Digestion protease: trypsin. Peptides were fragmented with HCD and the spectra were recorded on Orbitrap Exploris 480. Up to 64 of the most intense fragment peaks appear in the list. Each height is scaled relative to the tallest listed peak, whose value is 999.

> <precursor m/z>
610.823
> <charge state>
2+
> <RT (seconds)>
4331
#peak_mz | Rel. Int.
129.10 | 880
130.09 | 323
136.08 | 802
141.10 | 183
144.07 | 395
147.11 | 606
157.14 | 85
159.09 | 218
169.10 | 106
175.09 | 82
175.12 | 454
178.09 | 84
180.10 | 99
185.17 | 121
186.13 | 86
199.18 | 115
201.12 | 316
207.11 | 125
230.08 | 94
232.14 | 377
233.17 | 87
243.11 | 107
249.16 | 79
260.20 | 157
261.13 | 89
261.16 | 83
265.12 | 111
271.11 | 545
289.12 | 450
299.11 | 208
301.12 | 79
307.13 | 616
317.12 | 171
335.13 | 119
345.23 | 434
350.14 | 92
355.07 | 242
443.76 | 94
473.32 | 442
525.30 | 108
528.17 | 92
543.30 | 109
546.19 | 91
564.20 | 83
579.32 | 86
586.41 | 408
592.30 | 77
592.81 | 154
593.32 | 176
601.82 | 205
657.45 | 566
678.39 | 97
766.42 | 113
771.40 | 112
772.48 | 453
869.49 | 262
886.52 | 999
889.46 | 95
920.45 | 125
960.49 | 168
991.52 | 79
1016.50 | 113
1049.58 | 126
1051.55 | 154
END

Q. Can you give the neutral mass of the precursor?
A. The m/z less the proton mass (1.00728), all multiplied by 2, is 1219.631 Da.

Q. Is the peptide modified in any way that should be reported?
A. Yes. Reportable: acetylation on the N-terminus.

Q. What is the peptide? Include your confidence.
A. (+42.01)-EYNDALKLGR (85%)

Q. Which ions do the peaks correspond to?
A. y1 (175.12), y2 (232.14), y3 (345.23), y4 (473.32), y5 (586.41), y6 (657.45), y7 (772.48), y8 (886.52), y8²⁺ (443.76), y9 (1049.58), y9²⁺ (525.30), b2 (335.13), b4 (564.20), y8-NH3 (869.49), b2-H2O (317.12), b4-H2O (546.19), a1 (144.07), a2 (307.13), prec-H2O²⁺ (601.82), int ND (230.08), int NDA (301.12), immonium Y (136.08)

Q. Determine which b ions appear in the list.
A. b2 and b4.

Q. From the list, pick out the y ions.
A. y1, y2, y3, y4, y5, y6, y7, y8 and y9.

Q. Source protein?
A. Low molecular mass lipoprotein 4 (LP4, Q00801), residues 223 to 232.

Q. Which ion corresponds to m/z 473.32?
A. The peak at m/z 473.32 comes from y4, that is, the last 4 residues (KLGR), charge 1+.